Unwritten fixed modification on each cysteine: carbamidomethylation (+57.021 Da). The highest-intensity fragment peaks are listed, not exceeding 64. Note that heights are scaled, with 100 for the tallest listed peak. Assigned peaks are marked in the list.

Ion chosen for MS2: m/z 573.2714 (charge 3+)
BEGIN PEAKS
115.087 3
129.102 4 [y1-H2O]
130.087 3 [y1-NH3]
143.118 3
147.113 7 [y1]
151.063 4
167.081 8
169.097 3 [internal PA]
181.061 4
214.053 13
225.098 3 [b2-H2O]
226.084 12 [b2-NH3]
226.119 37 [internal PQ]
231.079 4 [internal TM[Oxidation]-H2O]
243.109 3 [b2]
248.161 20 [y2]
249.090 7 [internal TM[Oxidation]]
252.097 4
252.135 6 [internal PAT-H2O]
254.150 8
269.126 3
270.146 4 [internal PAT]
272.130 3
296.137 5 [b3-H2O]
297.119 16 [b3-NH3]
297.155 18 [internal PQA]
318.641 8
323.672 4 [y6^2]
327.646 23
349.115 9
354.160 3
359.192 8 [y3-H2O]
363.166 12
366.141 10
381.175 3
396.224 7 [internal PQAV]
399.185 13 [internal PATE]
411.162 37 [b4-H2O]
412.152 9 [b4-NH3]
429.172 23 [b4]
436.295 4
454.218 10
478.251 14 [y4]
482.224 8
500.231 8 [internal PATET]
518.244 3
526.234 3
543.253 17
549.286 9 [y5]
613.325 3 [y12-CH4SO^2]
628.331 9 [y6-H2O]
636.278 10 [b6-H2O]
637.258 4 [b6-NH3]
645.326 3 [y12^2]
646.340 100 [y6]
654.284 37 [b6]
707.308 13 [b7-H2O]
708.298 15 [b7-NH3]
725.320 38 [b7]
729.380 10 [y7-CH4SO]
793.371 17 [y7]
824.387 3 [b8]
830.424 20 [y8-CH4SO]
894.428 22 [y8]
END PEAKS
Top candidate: QNADPQAVTM[Oxidation]PATETK
P(correct): 99%
Modifications: oxidation on M10
Chemical formula: C70H116N20O28S
Monoisotopic mass: 1716.7989 Da
Mass error: -3.8 ppm
Explained intensity: 78%
Bonds covered: 11 of 15
Protein: Melanoma-associated antigen D2 (MAGED2, Q9UNF1)
Protein positions: 109-124
Species: Homo sapiens
Neutral mass: 1716.792 Da

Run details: The origin of the sample is Homo sapiens. The enzyme used for digestion was trypsin. Acquired with HCD fragmentation.